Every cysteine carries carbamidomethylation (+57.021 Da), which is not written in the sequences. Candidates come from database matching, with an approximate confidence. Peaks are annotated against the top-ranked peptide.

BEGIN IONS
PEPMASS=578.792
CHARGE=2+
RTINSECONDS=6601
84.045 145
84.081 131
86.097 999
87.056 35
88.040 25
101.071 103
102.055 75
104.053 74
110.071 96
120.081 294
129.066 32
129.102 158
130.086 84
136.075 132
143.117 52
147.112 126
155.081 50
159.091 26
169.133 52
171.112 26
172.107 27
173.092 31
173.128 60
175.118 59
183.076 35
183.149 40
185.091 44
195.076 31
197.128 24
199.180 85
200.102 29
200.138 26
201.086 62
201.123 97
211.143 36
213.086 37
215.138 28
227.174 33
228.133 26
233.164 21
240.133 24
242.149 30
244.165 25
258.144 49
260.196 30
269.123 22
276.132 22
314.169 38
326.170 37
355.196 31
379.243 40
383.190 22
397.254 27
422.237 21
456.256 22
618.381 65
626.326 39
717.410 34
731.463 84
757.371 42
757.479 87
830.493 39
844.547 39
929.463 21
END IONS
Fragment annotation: 86.097 imm. L/I, 120.081 imm. F, 129.102 y1-H2O, 84.045 imm. Q-NH3, 84.081 imm. K-NH3, 147.112 y1, 101.071 a1, 201.123 internal SI, 130.086 y1-NH3, 104.053 imm. M, 173.128 internal SI-CO, 258.144 y2-NH3, 757.371 y6, 626.326 y5, 183.076 b2-NH3, 200.102 b2, 172.107 a2, 276.132 internal FQ, 383.190 b4-NH3, 269.123 b3-H2O, 422.237 y3
Peptide: QASIMGFFQK
How sure: near certain
Modifications: none; Calculated mass: 1155.5747 Da; Stretches of unproven order: Q1-A2, S3-I4, G6-F7, F8-Q9

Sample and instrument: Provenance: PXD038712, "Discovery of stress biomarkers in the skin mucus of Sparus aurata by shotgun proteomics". The sample was prepared from Sparus aurata. Sample details: material: skin mucus; treatment: hypoxia. The sample was digested using trypsin. Acquired on Q Exactive.